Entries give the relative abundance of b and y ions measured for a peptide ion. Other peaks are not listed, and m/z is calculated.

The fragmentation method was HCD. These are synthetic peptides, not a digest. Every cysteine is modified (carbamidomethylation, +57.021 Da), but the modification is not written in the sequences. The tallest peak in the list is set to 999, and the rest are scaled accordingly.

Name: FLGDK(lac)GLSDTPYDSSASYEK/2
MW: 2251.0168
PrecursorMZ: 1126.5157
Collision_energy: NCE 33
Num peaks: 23
147.113 210 y1
261.160 290 b2
276.155 246 y2
318.181 166 b3
433.208 178 b4
439.219 259 y3
526.251 431 y4
597.288 167 y5
633.324 130 b5
684.320 339 y6
690.346 133 b6
771.352 513 y7
803.430 48 b7
886.379 224 y8
907.410 129 b17 2+
1005.489 42 b9
1049.442 50 y9
1146.495 999 y10
1247.543 346 y11
1362.570 180 y12
1449.602 459 y13
1562.686 68 y14
1619.707 144 y15

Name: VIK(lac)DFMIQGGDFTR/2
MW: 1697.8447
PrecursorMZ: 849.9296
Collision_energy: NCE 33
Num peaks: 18
175.119 156 y1
213.160 105 b2
276.167 61 y2
413.276 177 b3
423.235 309 y3
528.303 114 b4
538.262 37 y4
595.283 71 y5
652.305 563 y6
675.371 59 b5
780.363 680 y7
806.412 40 b6
893.448 740 y8
1024.488 630 y9
1171.556 666 y10
1286.583 999 y11
1486.699 545 y12
1599.784 14 y13

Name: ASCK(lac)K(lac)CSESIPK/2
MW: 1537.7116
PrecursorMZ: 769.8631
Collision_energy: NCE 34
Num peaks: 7
147.113 132 y1
159.076 29 b2
244.166 999 y2
357.250 53 y3
444.282 78 y4
573.324 28 y5
660.356 92 y6

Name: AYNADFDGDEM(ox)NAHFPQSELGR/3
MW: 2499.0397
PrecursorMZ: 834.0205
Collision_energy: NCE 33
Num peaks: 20
175.119 170 y1
232.140 81 y2
235.108 378 b2
345.224 78 y3
349.151 230 b3
420.188 62 b4
535.215 54 b5
561.299 64 y5
701.830 51 y12 2+
766.352 62 y13 2+
786.410 999 y7
852.376 136 y15 2+
909.889 115 y16 2+
933.479 416 y8
983.423 155 y17 2+
1040.937 140 y18 2+
1070.538 250 y9
1076.455 99 y19 2+
1141.575 81 y10
1255.618 78 y11

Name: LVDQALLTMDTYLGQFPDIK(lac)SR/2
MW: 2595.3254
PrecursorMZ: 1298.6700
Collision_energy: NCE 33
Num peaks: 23
175.119 390 y1
213.160 175 b2
262.151 217 y2
328.187 106 b3
456.245 77 b4
462.267 436 y3
527.282 557 b5
575.351 824 y4
640.366 207 b6
690.378 52 y5
753.451 89 b7
787.431 953 y6
934.499 615 y7
985.539 47 b9
1062.558 127 y8
1119.579 999 y9
1232.663 593 y10
1395.727 407 y11
1496.774 588 y12
1611.801 546 y13
1742.842 451 y14
1843.890 622 y15
1956.974 319 y16

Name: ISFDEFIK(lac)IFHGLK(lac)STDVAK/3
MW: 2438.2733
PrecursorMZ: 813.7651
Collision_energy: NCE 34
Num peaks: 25
147.113 672 y1
159.113 101 y3 2+
201.123 839 b2
218.150 699 y2
317.218 448 y3
432.245 150 y4
467.266 359 y8 2+
533.293 194 y5
564.306 314 y10 2+
620.325 398 y6
739.330 174 b6
794.441 624 y13 2+
820.441 226 y7
850.983 425 y14 2+
924.517 312 y15 2+
933.525 190 y8
989.038 300 y16 2+
990.547 999 y9
1046.552 311 y17 2+
1127.605 601 y10
1163.602 183 y19 2+
1274.674 949 y11
1387.758 477 y12
1587.874 581 y13
1700.958 163 y14

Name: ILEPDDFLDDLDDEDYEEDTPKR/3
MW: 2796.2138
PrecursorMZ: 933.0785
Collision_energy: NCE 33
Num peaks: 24
175.119 520 y1
227.175 999 b2
303.214 53 y2
356.218 119 b3
400.267 477 y3
501.314 778 y4
616.341 242 y5
745.384 456 y6
812.852 78 y13 2+
870.366 84 y14 2+
874.427 403 y7
927.879 217 y15 2+
984.421 152 y16 2+
1037.490 512 y8
1057.955 66 y17 2+
1115.469 61 y18 2+
1152.517 285 y9
1221.509 323 y20 2+
1281.559 259 y10
1396.586 275 y11
1511.613 476 y12
1624.697 160 y13
1739.724 173 y14
1854.751 177 y15

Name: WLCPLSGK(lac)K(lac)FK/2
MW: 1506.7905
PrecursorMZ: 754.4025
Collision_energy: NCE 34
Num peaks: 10
147.113 165 y1
294.181 91 y2
300.171 417 b2
494.297 235 y3
524.805 115 y8 2+
694.413 63 y4
751.435 234 y5
838.467 534 y6
951.551 131 y7
1048.604 999 y8

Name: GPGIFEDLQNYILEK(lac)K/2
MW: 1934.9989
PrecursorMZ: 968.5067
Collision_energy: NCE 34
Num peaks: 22
147.113 208 y1
155.081 508 b2
212.103 999 b3
325.187 246 b4
347.229 748 y2
472.255 128 b5
476.271 249 y3
589.356 601 y4
601.298 141 b6
668.361 40 y10 2+
702.440 255 y5
716.325 97 b7
865.503 163 y6
957.468 50 b9
979.546 225 y7
1071.510 60 b10
1107.604 129 y8
1220.688 166 y9
1335.715 203 y10
1464.758 191 y11
1611.826 267 y12
1781.932 42 y14